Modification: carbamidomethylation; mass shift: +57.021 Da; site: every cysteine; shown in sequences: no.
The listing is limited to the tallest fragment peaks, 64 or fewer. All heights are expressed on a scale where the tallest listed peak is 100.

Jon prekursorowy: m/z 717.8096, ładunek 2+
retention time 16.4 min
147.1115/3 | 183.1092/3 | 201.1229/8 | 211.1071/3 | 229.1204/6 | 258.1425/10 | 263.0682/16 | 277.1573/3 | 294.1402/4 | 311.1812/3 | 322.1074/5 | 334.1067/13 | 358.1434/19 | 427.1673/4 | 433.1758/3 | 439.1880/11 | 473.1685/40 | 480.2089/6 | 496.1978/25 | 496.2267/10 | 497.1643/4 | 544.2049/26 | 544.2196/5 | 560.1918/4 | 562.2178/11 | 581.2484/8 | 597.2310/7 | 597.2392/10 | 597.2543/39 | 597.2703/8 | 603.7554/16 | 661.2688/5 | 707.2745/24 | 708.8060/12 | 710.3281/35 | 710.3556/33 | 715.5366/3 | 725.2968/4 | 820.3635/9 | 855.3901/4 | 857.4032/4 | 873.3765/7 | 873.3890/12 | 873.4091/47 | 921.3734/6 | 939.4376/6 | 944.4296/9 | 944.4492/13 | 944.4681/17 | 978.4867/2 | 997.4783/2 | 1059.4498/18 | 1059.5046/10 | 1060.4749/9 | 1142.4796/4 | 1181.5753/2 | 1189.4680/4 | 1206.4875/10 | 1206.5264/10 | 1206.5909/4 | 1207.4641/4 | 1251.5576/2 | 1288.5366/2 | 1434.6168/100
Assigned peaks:
y(1) 147.11
y(3) 439.19
y(4) 496.20
y(5) 597.25
y(6) 710.33
y(7) 873.41
y(8) 944.43
y(9) 1059.45
y(10) 1206.49
y(10) 2+ 603.76
b(2) 229.12
b(5) 562.22
b(6) 725.30
b(8) 939.44
b(11) 1288.54
y(2)-H2O 258.14
y(7)-H2O 855.39
y(10)-NH3 1189.47
b(2)-H2O 211.11
b(3)-H2O 358.14
b(4)-H2O 473.17
b(5)-H2O 544.20
b(6)-H2O 707.27
b(7)-H2O 820.36
b(8)-H2O 921.37
a(2) 201.12
p-H2O 2+ 708.81
p 1434.62
internal M[+15.9949]D 263.07
internal YL 277.16
internal TGM[+31.9898] 322.11
internal M[+15.9949]DA 334.11
internal VM[+15.9949]DA 433.18
internal M[+15.9949]DAY 497.16
Peptide matches: {"EVM[+15.9949]DAYLTGM[+31.9898]EK": "good"}
PTMs: oxidation on M3 and dioxidation on M10
Chemical formula: C59H95N13O24S2
Calculated mass: 1433.6054 Da
Error: -0.5 ppm
Cleavages seen: 9 of 11
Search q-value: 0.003
Measured neutral mass: 1433.605 Da
Stretches of unproven order: E1-V2, M10-E11

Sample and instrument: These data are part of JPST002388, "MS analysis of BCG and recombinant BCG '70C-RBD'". Sample details: organism: Mycobacterium bovis BCG; medium: Sauton medium; extract: SDS-PAGE gel band, in-gel trypsin digest. The protease here was trypsin. Mass spectrometer: TripleTOF 5600.